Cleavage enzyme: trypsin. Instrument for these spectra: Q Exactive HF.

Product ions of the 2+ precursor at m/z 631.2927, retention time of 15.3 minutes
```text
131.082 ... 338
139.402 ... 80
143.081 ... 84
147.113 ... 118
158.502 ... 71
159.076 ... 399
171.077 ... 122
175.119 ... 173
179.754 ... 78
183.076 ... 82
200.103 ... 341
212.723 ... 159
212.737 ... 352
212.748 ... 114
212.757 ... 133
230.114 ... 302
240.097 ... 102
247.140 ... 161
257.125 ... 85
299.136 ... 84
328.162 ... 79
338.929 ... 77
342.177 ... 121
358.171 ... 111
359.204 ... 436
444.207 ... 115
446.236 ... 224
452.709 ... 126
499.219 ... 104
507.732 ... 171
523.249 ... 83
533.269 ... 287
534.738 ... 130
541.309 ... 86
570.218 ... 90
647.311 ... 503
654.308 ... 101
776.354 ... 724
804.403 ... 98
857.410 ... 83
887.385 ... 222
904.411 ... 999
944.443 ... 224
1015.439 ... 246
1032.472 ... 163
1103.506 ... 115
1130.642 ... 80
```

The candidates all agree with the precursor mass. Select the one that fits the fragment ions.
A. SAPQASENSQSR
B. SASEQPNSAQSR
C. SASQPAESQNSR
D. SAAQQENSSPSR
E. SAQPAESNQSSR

SAAQQENSSPSR, choice D. Number of matched b and y ions: 3 for A, 3 for B, 3 for C, 13 for D and 3 for E.

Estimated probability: 0.99
Interpreted peaks:
mz,ion
904.411,y8
776.354,y7
647.311,y6
359.204,y3
159.076,b2
200.103,AQ internal
131.082,a2
230.114,b3
533.269,y5
1015.439,y9-NH3
446.236,y4
887.385,y8-NH3
175.119,y1
507.732,y9-H2O++
1032.472,y9
452.709,y8++
342.177,y3-NH3
1103.506,y10
358.171,b4
257.125,QQ internal
143.081,AA internal
328.162,AQQ internal